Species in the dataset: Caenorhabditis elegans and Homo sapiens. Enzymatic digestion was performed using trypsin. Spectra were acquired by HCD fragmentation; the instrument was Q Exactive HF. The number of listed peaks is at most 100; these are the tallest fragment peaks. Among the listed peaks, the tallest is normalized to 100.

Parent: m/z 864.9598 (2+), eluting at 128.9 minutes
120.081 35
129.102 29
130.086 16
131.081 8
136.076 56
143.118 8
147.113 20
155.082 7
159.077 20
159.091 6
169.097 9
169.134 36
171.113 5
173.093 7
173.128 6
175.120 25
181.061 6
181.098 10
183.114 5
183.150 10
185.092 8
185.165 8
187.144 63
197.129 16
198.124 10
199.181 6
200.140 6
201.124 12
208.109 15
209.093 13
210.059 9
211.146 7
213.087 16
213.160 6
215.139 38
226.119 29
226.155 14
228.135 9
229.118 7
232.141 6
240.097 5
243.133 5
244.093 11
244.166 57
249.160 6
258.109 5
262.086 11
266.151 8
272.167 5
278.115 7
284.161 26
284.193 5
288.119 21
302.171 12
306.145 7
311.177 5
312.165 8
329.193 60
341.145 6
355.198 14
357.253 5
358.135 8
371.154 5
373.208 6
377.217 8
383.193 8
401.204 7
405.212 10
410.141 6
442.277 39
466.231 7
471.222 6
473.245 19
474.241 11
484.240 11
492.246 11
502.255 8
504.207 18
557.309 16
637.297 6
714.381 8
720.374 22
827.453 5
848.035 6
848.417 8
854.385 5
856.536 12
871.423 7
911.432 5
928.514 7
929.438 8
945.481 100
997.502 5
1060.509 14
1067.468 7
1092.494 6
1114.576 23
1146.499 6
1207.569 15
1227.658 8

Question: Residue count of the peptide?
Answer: Residues: 16.

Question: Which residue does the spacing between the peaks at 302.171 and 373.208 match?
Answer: The step is 71.037; alanine (A) has residue mass 71.037 and matches it.

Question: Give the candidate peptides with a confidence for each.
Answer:
1. TLSAELGETINENIPK 0.99

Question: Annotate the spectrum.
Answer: y1 (147.11) | y2 (244.17) | y3 (357.25) | y6 (714.38) | y7 (827.45) | y8 (928.51) | y10 (1114.58) | y11 (1227.66) | b2 (215.14) | b3 (302.17) | b4 (373.21) | b5 (502.26) | y1-H2O (129.10) | y1-NH3 (130.09) | y2-H2O (226.16) | b2-H2O (197.13) | b3-H2O (284.16) | b4-H2O (355.20) | b5-H2O (484.24) | a2 (187.14) | int SAE (288.12) | int NEN (358.14) | int LSAE (401.20) | int INEN (471.22)

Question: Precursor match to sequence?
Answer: A theoretical m/z of 864.9543 puts the error at +6.3 ppm.

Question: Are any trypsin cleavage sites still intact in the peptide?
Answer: There are none.

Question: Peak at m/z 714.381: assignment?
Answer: m/z 714.381: y6, the last 6 residues (NENIPK), charge 1+.

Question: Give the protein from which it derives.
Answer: Retinoblastoma-like protein homolog lin-35 (lin-35, G5EDT1, Caenorhabditis elegans), residues 552 to 567.